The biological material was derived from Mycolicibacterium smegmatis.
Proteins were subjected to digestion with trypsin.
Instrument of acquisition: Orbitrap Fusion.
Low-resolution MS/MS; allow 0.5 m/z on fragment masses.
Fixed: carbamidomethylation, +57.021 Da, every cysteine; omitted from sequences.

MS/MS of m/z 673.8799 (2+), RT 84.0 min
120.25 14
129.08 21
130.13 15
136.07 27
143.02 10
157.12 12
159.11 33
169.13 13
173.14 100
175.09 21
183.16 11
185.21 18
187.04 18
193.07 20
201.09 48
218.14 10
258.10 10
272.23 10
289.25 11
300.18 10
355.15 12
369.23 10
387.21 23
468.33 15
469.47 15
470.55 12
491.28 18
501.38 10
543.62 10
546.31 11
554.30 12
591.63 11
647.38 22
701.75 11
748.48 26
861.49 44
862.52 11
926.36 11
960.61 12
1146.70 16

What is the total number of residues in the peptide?
Its length is 14 residues.

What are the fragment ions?
| m/z | ion |
|---|---|
| 218.14 | y2 |
| 289.25 | y3 |
| 491.28 | y5 |
| 647.38 | y7 |
| 748.48 | y8 |
| 861.49 | y9 |
| 960.61 | y10 |
| 1146.70 | y12 |
| 201.09 | b2 |
| 272.23 | b3 |
| 387.21 | b4 |
| 129.08 | y1-H2O |
| 183.16 | b2-H2O |
| 369.23 | b4-H2O |
| 468.33 | b5-H2O |
| 173.14 | a2 |
| 862.52 | y9 isotope |

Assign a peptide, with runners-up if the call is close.
SLADVLTGVTTAAK
Conf.: very strong, 99%
Other contenders: none

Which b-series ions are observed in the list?
b2, b3 and b4.